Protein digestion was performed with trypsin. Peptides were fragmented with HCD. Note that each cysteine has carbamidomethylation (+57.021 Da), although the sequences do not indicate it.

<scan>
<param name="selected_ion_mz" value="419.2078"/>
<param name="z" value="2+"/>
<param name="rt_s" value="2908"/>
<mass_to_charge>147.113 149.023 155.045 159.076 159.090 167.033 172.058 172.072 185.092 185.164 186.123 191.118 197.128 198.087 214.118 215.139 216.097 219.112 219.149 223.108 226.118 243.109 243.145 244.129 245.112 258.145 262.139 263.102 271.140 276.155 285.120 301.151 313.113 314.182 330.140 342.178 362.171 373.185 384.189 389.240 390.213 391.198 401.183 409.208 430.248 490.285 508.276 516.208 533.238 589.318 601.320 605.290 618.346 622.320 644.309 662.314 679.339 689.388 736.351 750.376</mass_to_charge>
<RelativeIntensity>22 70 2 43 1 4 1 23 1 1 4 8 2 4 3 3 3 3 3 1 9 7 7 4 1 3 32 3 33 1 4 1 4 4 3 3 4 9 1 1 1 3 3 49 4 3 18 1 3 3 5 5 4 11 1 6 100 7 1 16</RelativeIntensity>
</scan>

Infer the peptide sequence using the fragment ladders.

The precursor at m/z 419.2078 with charge 2+ has a neutral mass of 836.401 Da.

y series read C-terminus first; origin at water plus a proton (19.018):
y1 147.113: +128.095 = K
y2 262.139: +115.026 = D
y3 409.208: +147.069 = F
y4 508.276: +99.068 = V
y5 622.320: +114.044 = N
y6 679.339: +57.019 = G
y7 750.376: +71.037 = A
Step from the final y ion to the whole peptide (MH+): 87.03 = S

b-ion ladder, read starting at the N-terminus, from a single proton (1.007):
b2 159.076: +158.069 = perhaps A + S, or G + T (order unknown)
b3 216.097: +57.021 = G
b4 330.140: +114.043 = N

Spectrum assigned to SAGNVFDK (calc. 836.403 Da).

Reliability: 99%
Peak assignments: y6 (679.339), y3 (409.208), b2 (159.076), internal GNV (271.140), y2 (262.139), internal GN (172.072), y1 (147.113), y4 (508.276), y7 (750.376), y5 (622.320), internal AGN (243.109), y6-NH3 (662.314), y5-NH3 (605.290), internal VFD (362.171), b4-NH3 (313.113), internal NV-CO (186.123), b3-H2O (198.087), y2-H2O (244.129), y3-H2O (391.198), internal NV (214.118), b3 (216.097), internal AGNV (342.178), internal FD (263.102), b4 (330.140), y2-NH3 (245.112)